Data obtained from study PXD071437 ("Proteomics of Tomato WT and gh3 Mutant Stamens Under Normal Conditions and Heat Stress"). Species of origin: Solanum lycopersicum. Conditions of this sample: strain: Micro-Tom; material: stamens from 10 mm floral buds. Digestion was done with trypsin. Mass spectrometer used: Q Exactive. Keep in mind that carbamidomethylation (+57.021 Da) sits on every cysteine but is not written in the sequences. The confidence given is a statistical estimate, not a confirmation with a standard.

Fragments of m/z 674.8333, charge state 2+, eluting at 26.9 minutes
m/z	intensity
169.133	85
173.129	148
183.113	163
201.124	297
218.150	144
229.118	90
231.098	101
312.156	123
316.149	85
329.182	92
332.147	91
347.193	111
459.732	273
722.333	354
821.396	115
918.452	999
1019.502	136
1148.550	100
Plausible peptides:
* VTETPVGSDSSAAK (confidence 90%)
PTMs: none
Formula: C55H93N15O24
Protein's organism: Solanum lycopersicum
Measured neutral mass: 1347.652 Da
Peak identities: 218.150 -> y2; 722.333 -> y8; 821.396 -> y9; 918.452 -> y10; 459.732 -> y10(2+); 1019.502 -> y11; 1148.550 -> y12; 201.124 -> b2; 183.113 -> b2-H2O; 312.156 -> b3-H2O; 173.129 -> a2; 231.098 -> internal TE; 332.147 -> internal TET